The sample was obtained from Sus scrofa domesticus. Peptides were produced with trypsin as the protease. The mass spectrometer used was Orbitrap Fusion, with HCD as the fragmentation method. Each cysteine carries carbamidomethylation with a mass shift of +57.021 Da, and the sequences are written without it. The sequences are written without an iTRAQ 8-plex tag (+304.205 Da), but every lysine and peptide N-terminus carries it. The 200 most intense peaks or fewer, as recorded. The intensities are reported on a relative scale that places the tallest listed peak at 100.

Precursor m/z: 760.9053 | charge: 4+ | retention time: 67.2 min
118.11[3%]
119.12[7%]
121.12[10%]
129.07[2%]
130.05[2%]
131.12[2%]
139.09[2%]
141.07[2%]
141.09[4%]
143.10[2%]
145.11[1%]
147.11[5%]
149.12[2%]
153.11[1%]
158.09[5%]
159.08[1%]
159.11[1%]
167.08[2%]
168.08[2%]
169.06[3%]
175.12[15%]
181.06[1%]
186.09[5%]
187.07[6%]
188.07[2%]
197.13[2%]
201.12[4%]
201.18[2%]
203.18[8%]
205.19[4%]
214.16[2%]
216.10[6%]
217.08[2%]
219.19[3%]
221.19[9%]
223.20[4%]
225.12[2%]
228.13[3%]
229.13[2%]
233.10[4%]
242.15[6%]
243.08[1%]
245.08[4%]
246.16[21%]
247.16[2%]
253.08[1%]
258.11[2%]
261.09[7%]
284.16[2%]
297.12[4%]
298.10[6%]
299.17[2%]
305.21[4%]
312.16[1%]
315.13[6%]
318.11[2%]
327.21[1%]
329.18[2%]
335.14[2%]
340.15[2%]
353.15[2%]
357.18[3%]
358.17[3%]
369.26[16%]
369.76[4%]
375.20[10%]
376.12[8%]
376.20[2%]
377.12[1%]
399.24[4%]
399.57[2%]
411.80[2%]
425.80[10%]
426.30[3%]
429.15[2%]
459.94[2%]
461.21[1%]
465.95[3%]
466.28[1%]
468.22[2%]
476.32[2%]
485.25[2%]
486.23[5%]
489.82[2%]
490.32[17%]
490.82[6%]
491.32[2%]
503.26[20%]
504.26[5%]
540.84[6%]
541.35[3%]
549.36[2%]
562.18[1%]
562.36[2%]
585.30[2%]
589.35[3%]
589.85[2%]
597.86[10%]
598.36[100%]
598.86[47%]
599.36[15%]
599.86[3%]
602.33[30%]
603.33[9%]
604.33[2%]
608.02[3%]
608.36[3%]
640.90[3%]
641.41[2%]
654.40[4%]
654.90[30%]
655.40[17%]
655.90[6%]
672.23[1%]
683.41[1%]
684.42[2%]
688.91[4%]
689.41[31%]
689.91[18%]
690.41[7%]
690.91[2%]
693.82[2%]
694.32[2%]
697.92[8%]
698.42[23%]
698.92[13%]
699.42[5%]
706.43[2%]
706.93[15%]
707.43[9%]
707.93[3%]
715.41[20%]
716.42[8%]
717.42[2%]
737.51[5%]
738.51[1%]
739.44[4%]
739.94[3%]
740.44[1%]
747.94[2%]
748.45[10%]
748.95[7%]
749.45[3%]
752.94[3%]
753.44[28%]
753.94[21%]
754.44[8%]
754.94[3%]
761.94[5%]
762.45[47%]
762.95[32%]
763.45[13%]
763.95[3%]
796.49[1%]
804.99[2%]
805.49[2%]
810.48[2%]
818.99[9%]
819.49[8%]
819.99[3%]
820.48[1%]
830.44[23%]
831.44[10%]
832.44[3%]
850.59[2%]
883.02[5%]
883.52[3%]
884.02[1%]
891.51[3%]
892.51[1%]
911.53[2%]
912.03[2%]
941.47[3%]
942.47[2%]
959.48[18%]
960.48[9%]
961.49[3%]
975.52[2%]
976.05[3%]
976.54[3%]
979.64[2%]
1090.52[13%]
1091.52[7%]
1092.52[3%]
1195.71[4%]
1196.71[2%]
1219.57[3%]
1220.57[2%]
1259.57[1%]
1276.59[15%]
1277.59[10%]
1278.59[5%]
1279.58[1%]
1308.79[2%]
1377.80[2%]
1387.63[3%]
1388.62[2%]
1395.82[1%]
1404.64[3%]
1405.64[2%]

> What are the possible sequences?
KLETDISQIQGEMEDIVQEAR 99%

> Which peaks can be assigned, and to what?
598.36 is b5(2+); 598.86 is b5(2+)+i; 689.41 is b7-18(2+); 602.33 is y5; 654.90 is b6(2+); 753.44 is b8-18(2+); 698.42 is b7(2+); 830.44 is y7; 246.16 is y2; 753.94 is b8-18(2+)+i; 715.41 is y6; 503.26 is y4; 689.91 is b7-18(2+)+i; 959.48 is y8; 655.40 is b6(2+)+i; 490.32 is b3(2+); 369.26 is b1(2+); 1276.59 is y11; 599.36 is b5(2+)+2i; 175.12 is y1; 698.92 is b7(2+)+i; 1090.52 is y9; 831.44 is y7+i; 375.20 is y3; 1277.59 is y11+i; 425.80 is b2(2+); 121.12 is reporter ion; 818.99 is b9(2+); 603.33 is y5+i; 960.48 is y8+i; 376.12 is int. MED; 754.44 is b8-18(2+)+2i; 716.42 is y6+i; 819.49 is b9(2+)+i; 1091.52 is y9+i; 261.09 is int. EM; 690.41 is b7-18(2+)+2i; 119.12 is reporter ion; 490.82 is b3(2+)+i; 216.10 is int. SQ; 540.84 is b4(2+); 242.15 is int. QI; 315.13 is int. QGE; 187.07 is int. GE; 655.90 is b6(2+)+2i; 737.51 is b1; 504.26 is y4+i; 699.42 is b7(2+)+2i; 1278.59 is y11+2i; 158.09 is y1-17; 486.23 is y4-17; 883.02 is b10(2+); 186.09 is int. QG; 201.12 is int. IS; 369.76 is b1(2+)+i; 233.10 is int. EM-28; 1195.71 is b5; 245.08 is int. ED; 297.12 is int. QGE-18; 118.11 is reporter ion; 883.52 is b10(2+)+i; 589.35 is b5-18(2+); 832.44 is y7+2i; 976.54 is b12(2+)+i; 599.86 is b5(2+)+3i; 426.30 is b2(2+)+i; 819.99 is b9(2+)+2i; 976.05 is b12(2+); 228.13 is int. VQ; 1092.52 is y9+2i; 169.06 is int. GE-18; 941.47 is y8-18; 357.18 is y3-18; 358.17 is y3-17; 541.35 is b4(2+)+i; 1219.57 is y10; 961.49 is y8+2i; 1387.63 is y12-17; 1404.64 is y12; 754.94 is b8-18(2+)+3i; 258.11 is int. QE; 247.16 is y2+i; 229.13 is y2-17; 485.25 is y4-18; 299.17 is int. IQG; 585.30 is y5-17; 1220.57 is y10+i; 1377.80 is b7-18; 911.53 is b11(2+); 1405.64 is y12+i; 1388.62 is y12-17+i; 376.20 is y3+i; 329.18 is int. ISQ; 604.33 is y5+2i; 717.42 is y6+2i; 693.82 is y12-18(2+); 491.32 is b3(2+)+2i; 979.64 is b3; 810.48 is b9-17(2+); 850.59 is b2; 912.03 is b11(2+)+i; 1196.71 is b5+i; 214.16 is int. QI-28; 589.85 is b5-18(2+)+i; 318.11 is int. GEM; 217.08 is int. TD; 690.91 is b7-18(2+)+3i; 942.47 is y8-18+i; 188.07 is int. GE+i; 694.32 is y12-18(2+)+i; 1308.79 is b6; 377.12 is int. MED+i; 1279.58 is y11+3i; 884.02 is b10(2+)+2i; 243.08 is int. EM-18; 159.08 is int. GE-28; 1395.82 is b7; 738.51 is b1+i; 1259.57 is y11-17

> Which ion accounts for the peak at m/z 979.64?
Assignment for m/z 979.64: b3, i.e. the first 3 residues (KLE), charge 1+.